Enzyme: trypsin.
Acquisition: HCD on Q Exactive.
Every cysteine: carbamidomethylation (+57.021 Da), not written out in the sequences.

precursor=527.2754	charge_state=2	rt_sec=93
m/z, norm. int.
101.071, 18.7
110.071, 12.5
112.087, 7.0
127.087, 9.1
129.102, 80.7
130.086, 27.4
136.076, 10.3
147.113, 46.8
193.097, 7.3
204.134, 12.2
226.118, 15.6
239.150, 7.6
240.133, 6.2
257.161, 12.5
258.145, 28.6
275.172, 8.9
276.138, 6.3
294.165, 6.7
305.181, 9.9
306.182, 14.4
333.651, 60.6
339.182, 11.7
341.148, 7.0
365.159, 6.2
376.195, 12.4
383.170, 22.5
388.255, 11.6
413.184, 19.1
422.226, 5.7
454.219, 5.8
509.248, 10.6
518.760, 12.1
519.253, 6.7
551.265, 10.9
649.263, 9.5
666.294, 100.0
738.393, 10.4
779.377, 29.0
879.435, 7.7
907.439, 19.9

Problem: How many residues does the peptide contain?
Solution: Length: 8 residues.

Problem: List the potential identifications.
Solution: RHQEDIQK - 99%

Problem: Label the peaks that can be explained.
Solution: y1 147.11, y2 275.17, y3 388.26, b2 294.17, b3 422.23, b4 551.27, b4++ 276.14, b5 666.29, b5++ 333.65, b6 779.38, b7 907.44, b7++ 454.22, y1-H2O 129.10, y1-NH3 130.09, y2-H2O 257.16, y2-NH3 258.15, y7-H2O 879.44, b5-NH3 649.26, precursor-NH3++ 518.76, immonium Q 101.07, immonium H 110.07, immonium R-NH3 112.09

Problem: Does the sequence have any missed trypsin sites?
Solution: No cut occurred after R1, so the count is 1.

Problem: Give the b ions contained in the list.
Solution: b2, b3, b4, b5, b6 and b7.

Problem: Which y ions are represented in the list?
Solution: y1, y2 and y3.

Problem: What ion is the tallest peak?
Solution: Peak m/z 666.294 -> b5: the first 5 residues (RHQED), charge 1+.